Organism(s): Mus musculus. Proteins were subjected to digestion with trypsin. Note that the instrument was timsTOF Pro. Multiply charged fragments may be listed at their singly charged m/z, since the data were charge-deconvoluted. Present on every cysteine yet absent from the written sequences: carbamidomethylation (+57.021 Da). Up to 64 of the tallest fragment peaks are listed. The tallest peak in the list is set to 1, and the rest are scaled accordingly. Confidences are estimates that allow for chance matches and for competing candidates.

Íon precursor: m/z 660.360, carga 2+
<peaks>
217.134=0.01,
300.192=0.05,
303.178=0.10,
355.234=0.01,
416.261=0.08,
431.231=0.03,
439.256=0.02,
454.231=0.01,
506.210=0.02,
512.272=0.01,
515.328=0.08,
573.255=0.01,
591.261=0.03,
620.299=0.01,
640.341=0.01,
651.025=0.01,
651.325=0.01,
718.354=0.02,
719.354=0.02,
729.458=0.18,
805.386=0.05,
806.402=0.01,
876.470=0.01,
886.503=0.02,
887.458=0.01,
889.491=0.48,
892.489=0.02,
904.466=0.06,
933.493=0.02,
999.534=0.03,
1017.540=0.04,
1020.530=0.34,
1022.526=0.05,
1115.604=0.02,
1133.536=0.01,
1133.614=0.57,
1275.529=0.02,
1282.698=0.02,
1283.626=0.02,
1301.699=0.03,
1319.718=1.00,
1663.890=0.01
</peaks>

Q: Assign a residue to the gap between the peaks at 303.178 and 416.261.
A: The gap amounts to 113.083; the matching residue is leucine or isoleucine (L/I) at residue mass 113.084.

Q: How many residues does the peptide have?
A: The peptide has 11 residues.

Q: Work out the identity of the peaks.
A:
303.178  y3
416.261  y4
515.328  y5
729.458  y6
889.491  y7
1020.530  y8
1133.614  y9
300.192  b3
431.231  b4
591.261  b5
805.386  b6
904.466  b7
1017.540  b8
573.255  b5-H2O
999.534  b8-H2O
876.470  a7
1319.718  precursor
506.210  int MCK(hib)

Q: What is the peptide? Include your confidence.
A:
1. SVLMCK(hib)VLGAR: 90%